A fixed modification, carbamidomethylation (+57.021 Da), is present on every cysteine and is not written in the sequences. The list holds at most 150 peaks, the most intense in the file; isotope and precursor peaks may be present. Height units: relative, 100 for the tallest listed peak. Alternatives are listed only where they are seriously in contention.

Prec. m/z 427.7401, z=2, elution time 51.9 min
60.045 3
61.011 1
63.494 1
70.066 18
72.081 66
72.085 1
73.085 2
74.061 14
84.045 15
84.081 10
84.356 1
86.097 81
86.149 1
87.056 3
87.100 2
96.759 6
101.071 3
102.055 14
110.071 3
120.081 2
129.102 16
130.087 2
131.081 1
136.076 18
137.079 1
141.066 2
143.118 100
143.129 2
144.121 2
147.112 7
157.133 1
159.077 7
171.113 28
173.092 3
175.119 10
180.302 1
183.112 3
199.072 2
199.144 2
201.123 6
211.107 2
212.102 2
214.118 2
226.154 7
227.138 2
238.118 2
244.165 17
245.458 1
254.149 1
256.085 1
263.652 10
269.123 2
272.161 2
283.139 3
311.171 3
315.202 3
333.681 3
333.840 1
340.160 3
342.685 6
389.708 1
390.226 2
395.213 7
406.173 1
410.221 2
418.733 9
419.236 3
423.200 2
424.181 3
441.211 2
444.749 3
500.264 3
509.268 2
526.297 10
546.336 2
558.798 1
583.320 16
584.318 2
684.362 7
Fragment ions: 147.11 = y1, 244.17 = y2, 315.20 = y3, 526.30 = y5, 263.65 = y5^2, 583.32 = y6, 684.36 = y7, 342.69 = y7^2, 171.11 = b2, 272.16 = b3, 129.10 = y1-18, 130.09 = y1-17, 226.15 = y2-18, 227.14 = y2-17, 509.27 = y5-17, 333.68 = y7-18^2, 390.23 = y8-18^2, 254.15 = b3-18, 311.17 = b4-18, 143.12 = a2, 418.73 = parent-18^2, 131.08 = internal-TG-28, 141.07 = internal-TG-18, 159.08 = internal-TG, 212.10 = internal-PN, 269.12 = internal-GPN, 283.14 = internal-PNA, 340.16 = internal-GPNA, 70.07 = immonium P, 74.06 = immonium T, 84.08 = immonium K-17, 86.10 = immonium L/I, 87.06 = immonium N, 87.10 = immonium L/I isotope, 144.12 = a2 isotope, 419.24 = parent-18^2 isotope, 584.32 = y6 isotope
Sequence: GLTGPNAPK
Certainty: 99%
Close rivals: nothing close
Molecular formula: C37H63N11O12
Precursor error: -0.1 ppm
Cleavages seen: 6 of 8
Protein match: Peroxisomal bifunctional enzyme (TRIADDRAFT_63801, B3RQJ3)
Protein positions: 508-516
Residues the ladder does not order: G1-L2, P5-N6

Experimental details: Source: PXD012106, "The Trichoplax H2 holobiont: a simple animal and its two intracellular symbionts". Species of origin: Trichoplax sp. H2. The sample: material: whole animals. Digestion enzyme: trypsin. The instrument in this experiment was Q Exactive; ions were fragmented by HCD.